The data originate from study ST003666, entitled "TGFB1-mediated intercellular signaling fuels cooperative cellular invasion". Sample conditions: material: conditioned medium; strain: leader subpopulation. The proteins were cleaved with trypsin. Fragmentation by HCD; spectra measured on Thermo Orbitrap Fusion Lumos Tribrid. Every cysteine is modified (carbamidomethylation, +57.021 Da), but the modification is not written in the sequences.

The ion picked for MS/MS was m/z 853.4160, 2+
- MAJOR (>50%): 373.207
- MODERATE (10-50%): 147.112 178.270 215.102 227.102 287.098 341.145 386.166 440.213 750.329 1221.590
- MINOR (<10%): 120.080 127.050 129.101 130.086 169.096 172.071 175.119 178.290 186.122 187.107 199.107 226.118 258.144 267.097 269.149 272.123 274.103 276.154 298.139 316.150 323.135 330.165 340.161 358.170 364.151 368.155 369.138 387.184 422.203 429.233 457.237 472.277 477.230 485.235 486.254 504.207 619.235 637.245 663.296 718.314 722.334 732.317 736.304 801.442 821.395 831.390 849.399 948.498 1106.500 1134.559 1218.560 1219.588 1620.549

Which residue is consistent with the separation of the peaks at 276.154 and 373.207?
That is a gap of 97.053, so it matches proline (P) (residue mass 97.053).

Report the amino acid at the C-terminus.
Residue: lysine (K).

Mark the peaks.
147.112  y1 +K
276.154  y2 +E
373.207  y3 +P
472.277  y4 +V
801.442  y7 +TDL
948.498  y8 +F
1134.559  y10 +GE
1221.590  y11 +S
215.102  b2 +VD
272.123  b3 +G
386.166  b4 +N
485.235  b5 +V
129.101  y1-18
130.086  y1-17
258.144  y2-18
368.155  b4-18
369.138  b4-17
187.107  a2
358.170  a4
457.237  a5
172.071  int(GN)
199.107  int(PE-28)
227.102  int(PE)
274.103  int(SGE)
287.098  int(DGN)
330.165  int(TDL)
364.151  int(FTD)
429.233  int(TDLV)
477.230  int(FTDL)
120.080  Imm-F

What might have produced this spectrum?
  VDGNVSGEFTDLVPEK: confident, 99%

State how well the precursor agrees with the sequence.
The calculated value is m/z 853.4176, and the resulting error is -1.9 ppm.